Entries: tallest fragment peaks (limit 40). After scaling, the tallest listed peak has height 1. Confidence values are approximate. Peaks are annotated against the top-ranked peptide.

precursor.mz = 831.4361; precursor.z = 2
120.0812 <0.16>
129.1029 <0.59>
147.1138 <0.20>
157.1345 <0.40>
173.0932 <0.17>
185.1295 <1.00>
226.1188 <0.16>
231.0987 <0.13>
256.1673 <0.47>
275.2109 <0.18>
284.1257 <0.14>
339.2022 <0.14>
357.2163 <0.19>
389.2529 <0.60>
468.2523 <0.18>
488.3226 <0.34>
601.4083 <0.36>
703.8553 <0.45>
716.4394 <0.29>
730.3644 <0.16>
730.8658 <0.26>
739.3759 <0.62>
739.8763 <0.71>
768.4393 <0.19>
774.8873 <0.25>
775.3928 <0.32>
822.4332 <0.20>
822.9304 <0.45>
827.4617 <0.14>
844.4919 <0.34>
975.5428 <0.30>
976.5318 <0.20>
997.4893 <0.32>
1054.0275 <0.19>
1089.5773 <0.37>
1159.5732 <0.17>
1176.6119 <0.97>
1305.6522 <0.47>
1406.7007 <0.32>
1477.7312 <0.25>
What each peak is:
129.1029 → y1-H2O
147.1138 → y1
157.1345 → a2
173.0932 → int(AT)
185.1295 → b2
231.0987 → int(TE)
256.1673 → b3
275.2109 → y2
339.2022 → b4-H2O
357.2163 → b4
389.2529 → y3
468.2523 → b5-H2O
488.3226 → y4
601.4083 → y5
703.8553 → y12++
716.4394 → y6
730.3644 → y13-H2O++
730.8658 → y13-NH3++
739.3759 → y13++
739.8763 → y13++ isotope
774.8873 → y14++
775.3928 → y14++ isotope
822.4332 → p-H2O++
822.9304 → p-NH3++
827.4617 → y7-NH3
844.4919 → y7
975.5428 → y8
1089.5773 → y9
1159.5732 → y10-NH3
1176.6119 → y10
1305.6522 → y11
1406.7007 → y12
1477.7312 → y13
Peptide matches:
1. LAATESNMQDLVNKK	0.99
Monoisotopic mass: 1660.8454 Da | Share of listed intensity explained: 90% | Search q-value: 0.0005 | From protein: Large ribosomal subunit protein bL9 (rplI, A0A8S0Y1P9) | Position in protein: 37-51 | Organism: Acididesulfobacillus acetoxydans | Measured neutral mass: 1660.858 Da | Peptide ends: one end was not made by the enzyme | Order not shown by the fragments: none

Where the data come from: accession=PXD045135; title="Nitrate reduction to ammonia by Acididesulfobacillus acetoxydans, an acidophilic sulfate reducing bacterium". The sample analysed here came from Acididesulfobacillus acetoxydans. The sample: strain: DSM 29876; material: cells; medium: anoxic basal medium with glycerol and yeast extract; time: mid-exponential phase; treatment: sulfate as electron acceptor (20 mM sulfate). The enzyme used for digestion was trypsin. The mass spectrometer used was Orbitrap Exploris 480, with HCD as the fragmentation method.